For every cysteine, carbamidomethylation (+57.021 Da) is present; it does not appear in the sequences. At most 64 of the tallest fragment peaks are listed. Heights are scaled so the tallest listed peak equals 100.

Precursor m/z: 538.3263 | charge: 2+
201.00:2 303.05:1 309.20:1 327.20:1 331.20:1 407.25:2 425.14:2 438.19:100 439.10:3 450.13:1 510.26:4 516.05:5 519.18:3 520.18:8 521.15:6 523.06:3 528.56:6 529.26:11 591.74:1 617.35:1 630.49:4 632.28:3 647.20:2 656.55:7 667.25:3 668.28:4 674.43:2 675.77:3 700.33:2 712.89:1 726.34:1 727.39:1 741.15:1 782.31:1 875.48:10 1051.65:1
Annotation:
- 407.25: y3
- 520.18: y4
- 875.48: y7
- 438.19: y7 2+
- 632.28: y5-NH3
- 529.26: prec-H2O 2+
Peptide: LSPEELLLR[+6.0201] [95%]
Mods: a heavy SILAC label on R9; Molecular formula: C42[13C]6H84N12O15; Monoisotopic mass: 1074.6380 Da; Matched intensity: 64%; Bonds covered: 3 of 8; Measured neutral mass: 1074.638 Da; Order taken from the database: L1-S2, P3-E5, L7-R9

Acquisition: Sampled organism(s): Homo sapiens. SILAC (light/medium/heavy) GFP-Trap IP, SDS-PAGE, ten gel slices, in-gel trypsin digestion, nanoLC on LTQ Orbitrap Elite, CID in ion trap. Recorded for this sample: strain: Flp-In T-REx 293; material: cells; time: 3 h induction. Proteins were subjected to digestion with trypsin. Spectra were acquired on LTQ Orbitrap Elite. The fragment scans are low resolution (about ±0.5 m/z).